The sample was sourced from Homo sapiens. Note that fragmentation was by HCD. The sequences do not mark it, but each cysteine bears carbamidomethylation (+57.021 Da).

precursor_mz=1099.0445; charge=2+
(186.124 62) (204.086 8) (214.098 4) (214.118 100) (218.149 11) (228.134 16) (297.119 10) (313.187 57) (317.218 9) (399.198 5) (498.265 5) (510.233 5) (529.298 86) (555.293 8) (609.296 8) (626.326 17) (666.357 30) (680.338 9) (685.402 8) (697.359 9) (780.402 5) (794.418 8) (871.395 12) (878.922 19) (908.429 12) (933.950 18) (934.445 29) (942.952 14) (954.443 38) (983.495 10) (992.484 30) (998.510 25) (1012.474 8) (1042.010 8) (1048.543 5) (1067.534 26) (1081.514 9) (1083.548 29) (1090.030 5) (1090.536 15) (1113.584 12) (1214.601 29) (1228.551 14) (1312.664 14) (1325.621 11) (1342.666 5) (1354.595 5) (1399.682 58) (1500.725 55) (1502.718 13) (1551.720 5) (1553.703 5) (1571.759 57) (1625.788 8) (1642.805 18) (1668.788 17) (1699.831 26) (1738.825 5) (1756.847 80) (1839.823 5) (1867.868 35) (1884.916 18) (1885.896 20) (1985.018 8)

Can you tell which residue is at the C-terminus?
Lysine, symbol K.

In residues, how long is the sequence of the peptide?
The peptide has 21 residues.

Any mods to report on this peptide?
No.

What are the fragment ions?
218.15 [y_2] | 317.22 [y_3] | 529.30 [y_5] | 666.36 [y_6] | 794.42 [y_7] | 954.44 [y_8] | 1067.53 [y_9] | 1214.60 [y_10] | 1342.67 [y_11] | 1399.68 [y_12] | 1500.73 [y_13] | 1571.76 [y_14] | 1642.81 [y_15] | 1699.83 [y_16] | 1756.85 [y_17] | 878.92 [y_17++] | 1884.92 [y_18] | 942.95 [y_18++] | 992.48 [y_19++] | 1042.01 [y_20++] | 214.12 [b_2] | 313.19 [b_3] | 498.27 [b_5] | 555.29 [b_6] | 626.33 [b_7] | 697.36 [b_8] | 983.50 [b_11] | 1668.79 [b_16] | 1325.62 [y_11-NH3] | 1625.79 [y_15-NH3] | 1738.83 [y_17-H2O] | 1867.87 [y_18-NH3] | 933.95 [y_18-H2O++] | 934.45 [y_18-NH3++] | 609.30 [b_7-NH3] | 680.34 [b_8-NH3] | 780.40 [b_9-H2O] | 186.12 [a_2] | 1090.03 [prec-H2O++] | 1090.54 [prec-NH3++] | 228.13 [VQ internal]

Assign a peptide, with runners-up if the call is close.
#1 NVVQGGAATGQFLCQHPDVAK	confident

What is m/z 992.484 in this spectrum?
Ion y_19++ is the peak at m/z 992.484: the last 19 residues (VQGGAATGQFLCQHPDVAK), charge 2+.

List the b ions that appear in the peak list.
b2, b3, b5, b6, b7, b8, b11 and b16.